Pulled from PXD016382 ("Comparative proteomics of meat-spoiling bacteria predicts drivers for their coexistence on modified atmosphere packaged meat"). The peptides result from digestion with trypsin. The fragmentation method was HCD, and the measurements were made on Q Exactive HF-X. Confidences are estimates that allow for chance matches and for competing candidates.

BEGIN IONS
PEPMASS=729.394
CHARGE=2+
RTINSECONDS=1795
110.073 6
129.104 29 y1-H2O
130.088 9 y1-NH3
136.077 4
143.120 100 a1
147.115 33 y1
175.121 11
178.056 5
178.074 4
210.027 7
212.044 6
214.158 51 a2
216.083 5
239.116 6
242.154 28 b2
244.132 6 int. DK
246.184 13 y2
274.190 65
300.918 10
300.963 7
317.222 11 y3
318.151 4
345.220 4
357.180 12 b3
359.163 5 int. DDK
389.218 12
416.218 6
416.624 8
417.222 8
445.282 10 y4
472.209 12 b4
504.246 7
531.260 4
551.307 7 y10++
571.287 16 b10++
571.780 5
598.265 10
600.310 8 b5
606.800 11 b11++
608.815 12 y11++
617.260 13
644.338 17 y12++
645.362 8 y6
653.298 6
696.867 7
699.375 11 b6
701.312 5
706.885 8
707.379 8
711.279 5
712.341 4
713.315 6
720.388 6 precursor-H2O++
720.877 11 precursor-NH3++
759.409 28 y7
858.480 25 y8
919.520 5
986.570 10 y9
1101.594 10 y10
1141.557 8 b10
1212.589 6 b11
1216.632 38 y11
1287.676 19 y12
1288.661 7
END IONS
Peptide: [Carbamidomethyl]-IADDKVNAEQAVK
Assignment confidence: 65%
Other possibilities: none
Measured neutral mass: 1456.773 Da